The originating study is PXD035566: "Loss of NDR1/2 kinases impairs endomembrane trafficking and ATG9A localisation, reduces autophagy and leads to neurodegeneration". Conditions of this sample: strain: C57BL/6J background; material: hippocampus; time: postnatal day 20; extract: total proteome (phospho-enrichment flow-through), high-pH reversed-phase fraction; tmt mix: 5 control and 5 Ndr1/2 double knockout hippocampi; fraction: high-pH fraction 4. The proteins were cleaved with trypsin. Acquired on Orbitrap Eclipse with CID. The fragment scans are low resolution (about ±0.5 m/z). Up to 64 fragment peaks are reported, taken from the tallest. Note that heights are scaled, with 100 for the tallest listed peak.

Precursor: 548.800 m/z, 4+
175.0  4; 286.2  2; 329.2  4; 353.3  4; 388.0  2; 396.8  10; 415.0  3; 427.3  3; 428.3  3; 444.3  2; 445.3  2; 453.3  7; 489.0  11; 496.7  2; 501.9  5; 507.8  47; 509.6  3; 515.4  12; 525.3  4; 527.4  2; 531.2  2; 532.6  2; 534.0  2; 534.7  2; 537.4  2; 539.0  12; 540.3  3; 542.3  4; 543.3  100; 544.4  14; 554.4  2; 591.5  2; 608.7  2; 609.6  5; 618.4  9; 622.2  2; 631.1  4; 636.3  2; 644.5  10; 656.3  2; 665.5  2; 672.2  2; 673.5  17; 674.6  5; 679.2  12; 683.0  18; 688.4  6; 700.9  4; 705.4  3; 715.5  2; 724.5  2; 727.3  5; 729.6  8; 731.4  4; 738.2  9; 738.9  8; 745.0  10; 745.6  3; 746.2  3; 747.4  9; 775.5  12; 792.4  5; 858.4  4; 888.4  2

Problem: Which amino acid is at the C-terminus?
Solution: Residue: arginine (R).

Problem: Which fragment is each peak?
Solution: 175.0 is y1, 329.2 is b1, 396.8 is y7 2+, 427.3 is y3-NH3, 444.3 is y3, 453.3 is y8 2+, 489.0 is y9 2+, 507.8 is y13 3+, 515.4 is a3, 525.3 is b3-H2O, 543.3 is b3, 544.4 is b3 13C, 618.4 is y11 2+, 644.5 is b9 2+, 673.5 is b16 3+, 683.0 is y12 2+, 688.4 is y6-NH3, 700.9 is b10 2+, 705.4 is y6, 775.5 is y7-NH3, 792.4 is y7

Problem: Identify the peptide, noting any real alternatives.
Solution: (+229.16)-VVDEREQMAISGGFIRR (confidence 99%)

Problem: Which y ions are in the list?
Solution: y1, y3, y6, y7, y8, y9, y11, y12 and y13.

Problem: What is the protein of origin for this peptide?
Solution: Synaptosomal-associated protein 25 (Snap25, P60879), residues 120 to 136.